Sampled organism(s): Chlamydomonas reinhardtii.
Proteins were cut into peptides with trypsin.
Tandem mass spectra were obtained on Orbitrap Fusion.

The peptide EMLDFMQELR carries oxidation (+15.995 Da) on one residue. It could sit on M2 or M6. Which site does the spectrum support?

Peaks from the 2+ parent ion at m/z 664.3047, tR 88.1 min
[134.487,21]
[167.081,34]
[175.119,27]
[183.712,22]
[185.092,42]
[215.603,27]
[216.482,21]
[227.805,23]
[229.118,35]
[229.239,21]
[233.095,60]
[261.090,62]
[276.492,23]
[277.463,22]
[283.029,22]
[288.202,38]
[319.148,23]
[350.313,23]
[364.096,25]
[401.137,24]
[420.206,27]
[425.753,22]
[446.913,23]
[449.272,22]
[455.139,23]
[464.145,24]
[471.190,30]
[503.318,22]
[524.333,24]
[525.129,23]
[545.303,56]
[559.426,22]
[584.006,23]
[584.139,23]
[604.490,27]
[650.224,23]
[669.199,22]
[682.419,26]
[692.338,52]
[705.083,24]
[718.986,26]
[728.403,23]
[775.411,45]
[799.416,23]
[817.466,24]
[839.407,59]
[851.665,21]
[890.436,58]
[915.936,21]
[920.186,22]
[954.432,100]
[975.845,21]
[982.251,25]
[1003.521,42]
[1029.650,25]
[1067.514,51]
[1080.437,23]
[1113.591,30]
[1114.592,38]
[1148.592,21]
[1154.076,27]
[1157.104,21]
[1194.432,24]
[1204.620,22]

b2 at 261.090, y6 at 839.407 and y7 at 954.432: consistent with M6, not with M2. The location is M6: EMLDFM[+15.9949]QELR.

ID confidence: confident, 99%
Fragment assignments: [(175.119, "y1"), (233.095, "a2"), (261.090, "b2"), (288.202, "y2"), (420.206, "y6++"), (471.190, "b4-H2O"), (545.303, "y4"), (692.338, "y5"), (775.411, "y6-CH4SO"), (839.407, "y6"), (890.436, "y7-CH4SO"), (954.432, "y7"), (1003.521, "y8-CH4SO"), (1067.514, "y8")]